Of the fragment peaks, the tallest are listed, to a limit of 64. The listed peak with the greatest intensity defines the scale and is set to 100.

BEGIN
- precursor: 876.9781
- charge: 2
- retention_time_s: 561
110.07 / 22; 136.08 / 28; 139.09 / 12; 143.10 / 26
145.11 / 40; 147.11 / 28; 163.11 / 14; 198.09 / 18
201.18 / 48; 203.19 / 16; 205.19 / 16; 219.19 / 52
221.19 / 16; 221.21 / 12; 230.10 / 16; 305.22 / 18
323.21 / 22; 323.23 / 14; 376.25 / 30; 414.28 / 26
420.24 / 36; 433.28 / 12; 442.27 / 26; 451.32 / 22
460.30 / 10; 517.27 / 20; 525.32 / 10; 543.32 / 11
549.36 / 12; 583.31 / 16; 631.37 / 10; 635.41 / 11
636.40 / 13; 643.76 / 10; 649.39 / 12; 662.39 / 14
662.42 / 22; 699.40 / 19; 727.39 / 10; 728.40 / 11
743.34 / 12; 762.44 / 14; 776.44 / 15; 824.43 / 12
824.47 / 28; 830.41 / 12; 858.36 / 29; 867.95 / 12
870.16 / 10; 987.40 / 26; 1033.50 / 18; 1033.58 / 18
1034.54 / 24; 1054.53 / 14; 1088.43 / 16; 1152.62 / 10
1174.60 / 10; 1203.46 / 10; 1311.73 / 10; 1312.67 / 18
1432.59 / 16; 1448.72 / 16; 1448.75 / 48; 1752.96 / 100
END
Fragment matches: y1 = 451.32, y3 = 636.40, y5 = 824.47, y10 = 1311.73, b1 = 442.27, b2 = 543.32, b4 = 699.40, b9 = 1174.60, b2-18 = 525.32, a1 = 414.28, imm H = 110.07
Sequence: (itraq8)-HTGVMVGMGQK(itraq8)
Est. probability: 99%
Modified residues: an iTRAQ 8-plex tag on the N-terminus and an iTRAQ 8-plex tag on K11
Elemental formula: C61[13C]14H129N21[15N]2O20S2
Monoisotopic mass: 1751.9636 Da
Intensity explained: 16%
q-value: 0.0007
Neutral mass: 1751.942 Da

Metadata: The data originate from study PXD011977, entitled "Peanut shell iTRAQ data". Sample species: Arachis hypogaea. Conditions of this sample: run type: fraction series; material: shell; extract: high-pH reversed-phase peptide fraction; itraq channels: mixed treatment conditions. Digestion enzyme: trypsin. What were the spectra measured on? TripleTOF 5600.